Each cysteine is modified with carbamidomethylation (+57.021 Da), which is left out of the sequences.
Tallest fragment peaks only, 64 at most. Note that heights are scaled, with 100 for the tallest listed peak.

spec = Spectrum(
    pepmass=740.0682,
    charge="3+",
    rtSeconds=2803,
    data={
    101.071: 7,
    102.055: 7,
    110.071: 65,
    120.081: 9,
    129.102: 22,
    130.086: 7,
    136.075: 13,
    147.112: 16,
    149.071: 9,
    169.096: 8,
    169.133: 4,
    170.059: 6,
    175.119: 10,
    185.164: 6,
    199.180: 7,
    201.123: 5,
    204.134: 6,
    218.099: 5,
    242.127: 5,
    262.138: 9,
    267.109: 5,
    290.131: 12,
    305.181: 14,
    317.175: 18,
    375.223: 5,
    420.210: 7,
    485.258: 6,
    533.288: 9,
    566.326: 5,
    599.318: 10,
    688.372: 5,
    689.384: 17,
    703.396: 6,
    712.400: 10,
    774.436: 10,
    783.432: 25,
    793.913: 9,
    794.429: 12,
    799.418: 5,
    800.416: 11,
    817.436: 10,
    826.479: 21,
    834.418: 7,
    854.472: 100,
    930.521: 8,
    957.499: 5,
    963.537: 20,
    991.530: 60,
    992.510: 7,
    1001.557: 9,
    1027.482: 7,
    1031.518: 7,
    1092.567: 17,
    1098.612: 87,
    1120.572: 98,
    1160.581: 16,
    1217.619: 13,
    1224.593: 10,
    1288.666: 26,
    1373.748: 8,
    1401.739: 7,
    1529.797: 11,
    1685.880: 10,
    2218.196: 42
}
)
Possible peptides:
#1 RLEAELAAHEPAIQGVLDTGK: almost certain, 99%
Mods: none; Elemental formula: C96H160N28O32; Precursor error: +3.3 ppm; Intensity explained: 73%; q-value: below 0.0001; Protein match: Spectrin alpha chain, non-erythrocytic 1 (Sptan1, P16546); Position in protein: 1808-1828; Organism: Mus musculus; Order not shown by the fragments: R1-E5
Labelled peaks:
m/z 854.472: b8
m/z 1120.572: b10
m/z 1098.612: y11
m/z 110.071: imm. H
m/z 991.530: b9
m/z 1288.666: b12
m/z 783.432: b7
m/z 129.102: y1-H2O
m/z 826.479: a8
m/z 963.537: a9
m/z 689.384: y7
m/z 147.112: y1
m/z 305.181: y3
m/z 1217.619: b11
m/z 800.416: y8-NH3
m/z 1529.797: b14
m/z 1685.880: b16
m/z 712.400: b6
m/z 817.436: y8
m/z 599.318: b5
m/z 793.913: b15 2+
m/z 533.288: y5
m/z 1001.557: y10
m/z 169.096: int. PA
m/z 930.521: y9
m/z 1373.748: a13
m/z 420.210: y4
m/z 101.071: imm. Q
m/z 130.086: y1-NH3
m/z 1401.739: b13
m/z 102.055: imm. E
m/z 204.134: y2
m/z 957.499: b18 2+
m/z 267.109: int. HE
m/z 566.326: int. PAIQGV
m/z 799.418: y8-H2O

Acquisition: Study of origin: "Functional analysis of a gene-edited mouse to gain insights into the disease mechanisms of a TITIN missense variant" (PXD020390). The material is from Mus musculus. Conditions of this sample: material: heart. Proteolysis was carried out with trypsin. MS instrument: Q Exactive.